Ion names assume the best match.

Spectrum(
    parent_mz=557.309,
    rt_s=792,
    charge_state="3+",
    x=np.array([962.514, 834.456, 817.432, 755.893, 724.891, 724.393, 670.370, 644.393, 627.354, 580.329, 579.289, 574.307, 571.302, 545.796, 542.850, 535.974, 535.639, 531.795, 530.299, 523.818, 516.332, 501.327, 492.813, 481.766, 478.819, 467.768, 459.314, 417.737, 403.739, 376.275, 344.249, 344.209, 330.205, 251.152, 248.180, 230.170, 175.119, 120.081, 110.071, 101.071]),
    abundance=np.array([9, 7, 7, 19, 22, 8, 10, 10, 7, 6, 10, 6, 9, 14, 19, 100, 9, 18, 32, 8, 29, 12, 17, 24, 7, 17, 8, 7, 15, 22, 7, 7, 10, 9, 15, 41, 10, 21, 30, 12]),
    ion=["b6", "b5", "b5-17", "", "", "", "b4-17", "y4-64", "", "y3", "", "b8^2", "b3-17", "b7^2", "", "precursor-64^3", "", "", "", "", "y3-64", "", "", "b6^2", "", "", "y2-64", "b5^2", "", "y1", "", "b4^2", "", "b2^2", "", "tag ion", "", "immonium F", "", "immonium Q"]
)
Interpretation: (+229.16)-RN(+0.98)SVFQQGM(+15.99)K(+229.16)
Assignment confidence: confident
Modified residues: a TMT 6/10/11-plex tag on the N-terminus, deamidation on N2, oxidation on M9 and a TMT 6/10/11-plex tag on K10
Elemental formula: C66[13C]8H122N18[15N]2O21S
Monoisotopic mass: 1668.9023 Da
Matched intensity: 55%
Precursor neutral mass: 1668.905 Da

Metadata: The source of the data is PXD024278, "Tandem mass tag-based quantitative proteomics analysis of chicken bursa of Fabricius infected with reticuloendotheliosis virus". The sample under study is from Gallus gallus. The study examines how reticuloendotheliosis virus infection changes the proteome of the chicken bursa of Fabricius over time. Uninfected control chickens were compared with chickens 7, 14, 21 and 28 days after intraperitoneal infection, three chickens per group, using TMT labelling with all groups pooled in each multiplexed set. The sample: strain: specific-pathogen-free chicken; material: bursa of Fabricius; fraction: 8. Proteolysis: trypsin. Mass spectrometer Q Exactive Plus, fragmentation HCD.